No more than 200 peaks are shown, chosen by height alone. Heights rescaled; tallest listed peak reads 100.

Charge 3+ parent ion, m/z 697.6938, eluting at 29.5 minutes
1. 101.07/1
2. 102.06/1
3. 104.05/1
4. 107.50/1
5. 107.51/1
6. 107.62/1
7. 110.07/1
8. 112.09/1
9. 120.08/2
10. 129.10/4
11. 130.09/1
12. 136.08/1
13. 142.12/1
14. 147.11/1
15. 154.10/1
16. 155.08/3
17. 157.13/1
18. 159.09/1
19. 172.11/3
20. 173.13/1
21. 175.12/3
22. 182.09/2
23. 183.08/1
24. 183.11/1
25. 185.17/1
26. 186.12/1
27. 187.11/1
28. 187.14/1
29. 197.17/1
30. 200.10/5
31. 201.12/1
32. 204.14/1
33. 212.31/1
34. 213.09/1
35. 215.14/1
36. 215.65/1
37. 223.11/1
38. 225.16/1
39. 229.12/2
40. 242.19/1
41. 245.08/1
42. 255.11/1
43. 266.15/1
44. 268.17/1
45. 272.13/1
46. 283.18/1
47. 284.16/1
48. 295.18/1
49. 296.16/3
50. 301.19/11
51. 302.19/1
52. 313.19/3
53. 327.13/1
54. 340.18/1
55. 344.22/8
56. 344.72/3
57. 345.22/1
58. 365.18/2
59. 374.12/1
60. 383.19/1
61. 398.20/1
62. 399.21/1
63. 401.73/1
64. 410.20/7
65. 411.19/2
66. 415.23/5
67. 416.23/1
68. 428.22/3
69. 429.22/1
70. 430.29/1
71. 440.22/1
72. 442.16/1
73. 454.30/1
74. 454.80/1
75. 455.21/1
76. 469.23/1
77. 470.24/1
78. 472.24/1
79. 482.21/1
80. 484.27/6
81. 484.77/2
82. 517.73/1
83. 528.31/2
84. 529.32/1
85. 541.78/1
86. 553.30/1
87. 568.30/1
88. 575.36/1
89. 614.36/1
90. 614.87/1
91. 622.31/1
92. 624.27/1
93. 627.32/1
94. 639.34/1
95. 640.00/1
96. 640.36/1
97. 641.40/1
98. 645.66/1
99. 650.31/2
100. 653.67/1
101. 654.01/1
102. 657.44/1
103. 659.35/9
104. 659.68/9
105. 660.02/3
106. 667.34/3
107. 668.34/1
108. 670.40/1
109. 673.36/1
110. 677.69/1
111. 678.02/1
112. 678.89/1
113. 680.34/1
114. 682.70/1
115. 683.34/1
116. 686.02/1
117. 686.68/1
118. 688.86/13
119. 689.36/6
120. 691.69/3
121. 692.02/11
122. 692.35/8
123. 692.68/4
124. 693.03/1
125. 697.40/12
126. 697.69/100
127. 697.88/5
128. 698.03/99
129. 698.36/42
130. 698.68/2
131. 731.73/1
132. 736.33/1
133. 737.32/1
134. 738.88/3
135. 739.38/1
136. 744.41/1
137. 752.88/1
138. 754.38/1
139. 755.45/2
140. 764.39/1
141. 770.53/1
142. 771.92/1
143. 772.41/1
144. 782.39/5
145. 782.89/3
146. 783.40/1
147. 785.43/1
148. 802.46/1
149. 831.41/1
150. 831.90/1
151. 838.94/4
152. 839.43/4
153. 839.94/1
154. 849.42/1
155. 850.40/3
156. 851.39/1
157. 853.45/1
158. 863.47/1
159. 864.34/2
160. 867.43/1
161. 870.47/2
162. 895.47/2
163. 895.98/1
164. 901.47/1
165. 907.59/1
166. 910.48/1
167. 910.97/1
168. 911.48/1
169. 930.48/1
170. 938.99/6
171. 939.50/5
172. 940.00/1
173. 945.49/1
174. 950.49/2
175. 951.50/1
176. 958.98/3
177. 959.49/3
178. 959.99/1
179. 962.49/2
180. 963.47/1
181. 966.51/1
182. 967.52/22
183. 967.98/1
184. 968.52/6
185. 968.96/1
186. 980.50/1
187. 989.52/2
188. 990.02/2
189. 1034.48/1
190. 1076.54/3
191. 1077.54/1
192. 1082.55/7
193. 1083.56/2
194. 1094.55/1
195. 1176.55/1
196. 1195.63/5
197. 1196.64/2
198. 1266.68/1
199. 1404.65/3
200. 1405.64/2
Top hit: DRNYGEEVAAAIDKEVRR, probability 99%
Mods: none
Matched intensity: 53%
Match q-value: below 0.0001
Neutral mass: 2090.060 Da
Order not shown by the fragments: G5-E6, A10-I12, K14-E15, V16-R17
Labelled peaks:
102.06 → Imm-E
112.09 → Imm-R-NH3
136.08 → Imm-Y
175.12 → y1
215.65 → y3++
255.11 → b2-NH3
272.13 → b2
344.22 → y5++
344.72 → y5++ iso1
401.73 → y6++
430.29 → y3
482.21 → b8++
517.73 → b9++
614.36 → y11++
659.35 → y17+++
659.68 → y17+++ iso1
660.02 → y17+++ iso2
670.40 → y5-NH3
678.89 → y12++
691.69 → p-H2O+++
692.02 → p-NH3+++
692.35 → p-NH3+++ iso1
692.68 → p-NH3+++ iso2
697.69 → p+++
698.03 → p+++ iso1
698.36 → p+++ iso2
771.92 → y14++
785.43 → y6-NH3
802.46 → y6
853.45 → y15++
901.47 → y16-H2O++
910.48 → y16++
910.97 → y16++ iso1
911.48 → y16++ iso2
958.98 → b17++
1404.65 → b13
1405.64 → b13 iso1
Likely co-fragmented peptide: QALDPDNLLNPGK [z=2] - y1 147.11, b2 200.10, y2 204.14, y3 301.19, b3 313.19, y4 415.23, b4 428.22, y5 528.31, y6 641.40, y7 755.45, b8 867.43, y8 870.47, y9 967.52, b9 980.50, y10 1082.55, b10 1094.55, y11 1195.63, y12 1266.68

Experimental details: This one is from Desulfofundulus sp. TPOSR. Sample details: strain: TPOSR (DSM 110707); genome: GCF_011393055.1; material: cells; treatment: lactate (20 mM) as electron donor; time: mid-exponential phase. The protein sample was treated with trypsin for digestion. Instrument: Orbitrap Exploris 480, HCD.